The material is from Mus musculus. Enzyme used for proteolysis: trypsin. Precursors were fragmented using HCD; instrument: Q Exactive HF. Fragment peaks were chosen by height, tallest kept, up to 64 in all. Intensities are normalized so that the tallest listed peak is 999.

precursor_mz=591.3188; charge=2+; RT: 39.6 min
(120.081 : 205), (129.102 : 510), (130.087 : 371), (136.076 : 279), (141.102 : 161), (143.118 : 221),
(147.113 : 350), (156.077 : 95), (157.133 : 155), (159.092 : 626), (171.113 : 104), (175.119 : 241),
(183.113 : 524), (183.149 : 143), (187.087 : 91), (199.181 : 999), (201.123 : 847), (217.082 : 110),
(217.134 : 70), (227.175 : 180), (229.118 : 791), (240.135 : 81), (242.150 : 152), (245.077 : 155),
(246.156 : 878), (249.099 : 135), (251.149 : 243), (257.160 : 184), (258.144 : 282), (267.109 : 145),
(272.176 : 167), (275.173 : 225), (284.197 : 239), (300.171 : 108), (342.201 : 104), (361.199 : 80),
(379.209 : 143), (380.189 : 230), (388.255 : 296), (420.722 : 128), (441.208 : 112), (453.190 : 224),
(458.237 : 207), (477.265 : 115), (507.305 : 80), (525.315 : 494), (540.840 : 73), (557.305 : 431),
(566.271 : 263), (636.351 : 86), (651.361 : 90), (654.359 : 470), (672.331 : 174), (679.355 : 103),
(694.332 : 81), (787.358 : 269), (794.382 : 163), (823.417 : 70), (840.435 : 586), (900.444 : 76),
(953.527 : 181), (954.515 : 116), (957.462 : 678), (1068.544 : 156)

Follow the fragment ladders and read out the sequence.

The precursor's neutral mass is 1180.623 Da, given m/z 591.3188 and charge 2+.

For the y series, read from the C-terminus and start from water plus a proton (19.018):
y1 147.113: +128.095 = K
y2 275.173: +128.060 = Q
y3 388.255: +113.082 = L/I
y4 525.315: +137.060 = H
y5 654.359: +129.044 = E
y6 840.435: +186.076 = W
y7 953.527: +113.092 = L/I
y8 1068.544: +115.017 = D
Beyond the last y ion, up to the whole peptide (MH+): 113.09 = L/I

Starting from a proton (1.007), the b series reads from the N-terminus:
b2 229.118: +228.111 = a gap (could be D + L/I, or E + V, or M + P, in either order)
b3 342.201: +113.083 = L/I
b ion 794.382: +452.181 = a gap that this step does not resolve
Between the last b ion and the whole peptide (MH+ - H2O): 369.24 = a gap that this step does not resolve

The peptide comes out as LDLWEHLQK, calculated mass 1180.624 Da. The ladders do not distinguish L from I.

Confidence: confident
Peak labels:
147.11	y1 +K
275.17	y2 +Q
388.26	y3 +L
525.32	y4 +H
654.36	y5 +E
840.44	y6 +W
420.72	y6^2+
953.53	y7 +L
477.27	y7^2+
1068.54	y8 +D
229.12	b2 +LD
342.20	b3 +L
794.38	b6 +WEH
129.10	y1-18
130.09	y1-17
257.16	y2-18
258.14	y2-17
507.31	y4-18
636.35	y5-18
823.42	y6-17
201.12	a2
379.21	int HLQ
453.19	int WEH
566.27	int LWEH
159.09	imm(W)